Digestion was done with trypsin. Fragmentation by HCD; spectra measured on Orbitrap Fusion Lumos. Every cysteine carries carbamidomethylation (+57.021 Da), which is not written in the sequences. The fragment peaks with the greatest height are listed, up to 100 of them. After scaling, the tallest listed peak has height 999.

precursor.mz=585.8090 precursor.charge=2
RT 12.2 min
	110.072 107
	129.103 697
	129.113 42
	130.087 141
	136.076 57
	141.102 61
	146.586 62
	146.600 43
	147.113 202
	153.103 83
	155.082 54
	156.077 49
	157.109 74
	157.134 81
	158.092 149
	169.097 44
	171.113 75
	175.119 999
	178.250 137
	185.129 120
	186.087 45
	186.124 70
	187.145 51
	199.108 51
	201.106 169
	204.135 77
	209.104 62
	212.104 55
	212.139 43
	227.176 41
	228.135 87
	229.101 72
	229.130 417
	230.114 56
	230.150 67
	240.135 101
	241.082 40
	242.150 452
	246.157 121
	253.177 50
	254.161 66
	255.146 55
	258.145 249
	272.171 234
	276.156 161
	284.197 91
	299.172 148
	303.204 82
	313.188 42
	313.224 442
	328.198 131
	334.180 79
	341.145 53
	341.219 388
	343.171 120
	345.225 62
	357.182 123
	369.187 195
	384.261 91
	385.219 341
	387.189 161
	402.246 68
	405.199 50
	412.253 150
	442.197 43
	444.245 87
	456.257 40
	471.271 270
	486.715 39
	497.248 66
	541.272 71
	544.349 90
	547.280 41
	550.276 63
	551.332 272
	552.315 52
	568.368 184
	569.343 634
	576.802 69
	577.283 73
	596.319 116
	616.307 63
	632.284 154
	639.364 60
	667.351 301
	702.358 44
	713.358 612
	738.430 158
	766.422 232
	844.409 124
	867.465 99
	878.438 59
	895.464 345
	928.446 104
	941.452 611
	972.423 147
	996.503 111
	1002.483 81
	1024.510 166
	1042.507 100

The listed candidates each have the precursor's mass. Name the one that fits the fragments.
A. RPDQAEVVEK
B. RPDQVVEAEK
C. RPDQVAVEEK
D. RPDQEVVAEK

Candidate C: RPDQVAVEEK.

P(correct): 99%
Marked peaks:
- 129.10: y1-H2O
- 895.46: b8
- 667.35: b6
- 258.15: y2-H2O
- 766.42: b7
- 147.11: y1
- 369.19: b3
- 1024.51: b9
- 276.16: y2
- 387.19: y3-H2O
- 738.43: a7
- 130.09: y1-NH3
- 596.32: b5
- 996.50: y9-H2O
- 867.47: a8
- 334.18: b6^2
- 576.80: precursor-H2O^2
- 254.16: b2
- 497.25: b4
- 878.44: b8-NH3
- 405.20: y3
- 129.11: a1
Probably co-isolated: KTPMPSQEPR (2+, m/z 585.80): y1 175.12, b2 230.15, y2 272.17, y5 616.31, y6 713.36, y8 941.45, y9 1042.51